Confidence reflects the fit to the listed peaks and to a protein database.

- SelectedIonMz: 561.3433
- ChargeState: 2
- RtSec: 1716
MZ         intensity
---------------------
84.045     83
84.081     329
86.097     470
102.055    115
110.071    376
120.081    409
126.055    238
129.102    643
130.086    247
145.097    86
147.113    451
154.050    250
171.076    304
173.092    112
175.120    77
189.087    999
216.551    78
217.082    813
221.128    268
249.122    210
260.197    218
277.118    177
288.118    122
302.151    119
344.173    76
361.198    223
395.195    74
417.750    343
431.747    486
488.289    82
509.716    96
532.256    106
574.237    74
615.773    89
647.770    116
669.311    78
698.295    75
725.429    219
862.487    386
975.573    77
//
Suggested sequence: INVRIEHIK 90%
Molecular formula: C50H88N16O13; Calculated monoisotopic mass: 1120.6717 Da; Precursor error: +0.3 ppm; Intensity explained: 43%; Bonds covered: 3 of 8; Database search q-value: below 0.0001; Source protein: Large ribosomal subunit protein eL21 (Rpl21, O09167); Protein positions: 89-97; Organism: Mus musculus; Observed mass: 1120.672 Da; Order not fixed by the main ion series: I1-E6
Fragment matches: 147.113 (y1), 260.197 (y2), 725.429 (b6), 862.487 (b7), 431.747 (b7 2+), 975.573 (b8), 488.289 (b8 2+), 129.102 (y1-H2O), 130.086 (y1-NH3), 84.045 (imm. E-H2O), 84.081 (imm. K-NH3), 86.097 (imm. L/I), 102.055 (imm. E), 110.071 (imm. H)
Probably mixed in: SEATFEMSMHHTM[Oxidation]K [z=3] - 217.082 (b2), 288.118 (b3), 395.195 (y3), 532.256 (y4), 669.311 (y5)

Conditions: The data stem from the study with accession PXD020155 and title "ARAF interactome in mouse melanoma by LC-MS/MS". Biological source: Mus musculus. Experimental condition: strain: NRAS-mutated mouse melanoma cells; material: cultured melanoma cells; medium: HAM F-12 with 10% fetal bovine serum; extract: anti-ARAF immunoprecipitation, on-bead tryptic digest. The digesting enzyme was trypsin. Precursors were fragmented using HCD; instrument: Q Exactive HF-X.